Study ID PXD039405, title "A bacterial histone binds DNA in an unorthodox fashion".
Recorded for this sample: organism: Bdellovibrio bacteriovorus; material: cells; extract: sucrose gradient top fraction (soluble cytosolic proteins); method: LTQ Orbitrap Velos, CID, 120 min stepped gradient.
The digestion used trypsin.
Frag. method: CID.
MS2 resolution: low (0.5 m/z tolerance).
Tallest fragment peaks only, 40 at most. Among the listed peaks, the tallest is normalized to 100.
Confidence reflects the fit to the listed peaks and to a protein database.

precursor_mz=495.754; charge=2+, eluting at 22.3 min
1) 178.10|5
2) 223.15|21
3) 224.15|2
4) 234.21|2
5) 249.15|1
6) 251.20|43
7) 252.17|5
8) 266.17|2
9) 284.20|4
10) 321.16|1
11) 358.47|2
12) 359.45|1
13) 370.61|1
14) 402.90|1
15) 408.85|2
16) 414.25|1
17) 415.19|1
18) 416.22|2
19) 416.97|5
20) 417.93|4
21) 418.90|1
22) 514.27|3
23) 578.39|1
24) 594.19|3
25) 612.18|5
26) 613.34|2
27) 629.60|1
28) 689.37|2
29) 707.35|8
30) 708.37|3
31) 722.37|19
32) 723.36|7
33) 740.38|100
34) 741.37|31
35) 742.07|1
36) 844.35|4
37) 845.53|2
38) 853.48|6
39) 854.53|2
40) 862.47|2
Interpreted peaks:
* 223.15 = a2
* 251.20 = b2
* 266.17 = y2-H2O
* 284.20 = y2
* 514.27 = y4
* 707.35 = b6
* 708.37 = b6 M+1
* 722.37 = y6-H2O
* 740.38 = y6
* 741.37 = y6 M+1
* 844.35 = b7
* 845.53 = b7 M+1
* 853.48 = y7
* 854.53 = y7 M+1
Sequence: HLPETEHK, 99%
Formula: C43H67N13O14
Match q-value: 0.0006
Precursor neutral mass: 989.493 Da